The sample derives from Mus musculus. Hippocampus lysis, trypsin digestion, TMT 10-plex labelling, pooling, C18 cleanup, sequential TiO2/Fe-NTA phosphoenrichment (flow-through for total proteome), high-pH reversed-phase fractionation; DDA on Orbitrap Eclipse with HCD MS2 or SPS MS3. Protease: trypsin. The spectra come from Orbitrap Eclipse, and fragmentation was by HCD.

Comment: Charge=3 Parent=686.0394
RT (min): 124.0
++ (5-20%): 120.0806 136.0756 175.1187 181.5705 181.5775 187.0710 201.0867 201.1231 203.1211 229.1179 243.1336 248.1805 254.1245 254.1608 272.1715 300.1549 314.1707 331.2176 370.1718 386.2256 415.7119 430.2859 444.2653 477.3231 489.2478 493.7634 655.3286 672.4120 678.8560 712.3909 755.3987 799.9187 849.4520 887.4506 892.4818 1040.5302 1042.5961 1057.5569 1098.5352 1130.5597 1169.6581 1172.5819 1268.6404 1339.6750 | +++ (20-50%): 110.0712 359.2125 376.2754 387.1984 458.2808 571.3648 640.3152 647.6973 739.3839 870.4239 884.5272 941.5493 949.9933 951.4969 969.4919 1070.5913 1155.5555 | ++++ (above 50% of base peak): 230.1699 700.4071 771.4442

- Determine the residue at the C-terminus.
  Aspartate, i.e. D.

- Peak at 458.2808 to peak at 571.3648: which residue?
  Difference 113.0840, in line with leucine or isoleucine (L/I) (residue mass 113.0841).

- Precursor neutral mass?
  It comes to 2055.096 Da, via (m/z − 1.00728) × 3.

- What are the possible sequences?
  1. [+229.1629]-EVLEALGEVMVNRPRD (0.99)

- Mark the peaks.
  [(187.07, "int(GE)"), (201.09, "int(EA)"), (201.12, "int(EV-CO)"), (229.12, "int(EV)"), (230.17, "whole tag"), (243.13, "int(LE)"), (254.16, "int(RP)"), (300.15, "int(LGE)"), (314.17, "int(LEA)"), (331.22, "a1"), (359.21, "b1"), (370.17, "y3-NH3"), (387.20, "y3"), (430.29, "a2"), (458.28, "b2"), (493.76, "y8²⁺"), (571.36, "b3"), (640.32, "y5-NH3"), (672.41, "a4"), (678.86, "y12²⁺"), (700.41, "b4"), (739.38, "y6-NH3"), (771.44, "b5"), (799.92, "y14²⁺"), (849.45, "y15²⁺"), (870.42, "y7-NH3"), (884.53, "b6"), (887.45, "y7"), (941.55, "b7"), (969.49, "y8-NH3"), (1042.60, "a8"), (1070.59, "b8"), (1098.54, "y9-NH3"), (1155.56, "y10-NH3"), (1169.66, "b9"), (1172.58, "y10"), (1268.64, "y11-NH3"), (1339.68, "y12-NH3")]

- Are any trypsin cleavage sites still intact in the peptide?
  n = 1; after R15.

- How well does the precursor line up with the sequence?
  That is an error of -1.1 ppm, since the calculated m/z is 686.0401.

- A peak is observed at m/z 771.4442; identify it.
  That peak, m/z 771.4442, is b5: the first 5 residues (EVLEA), charge 1+.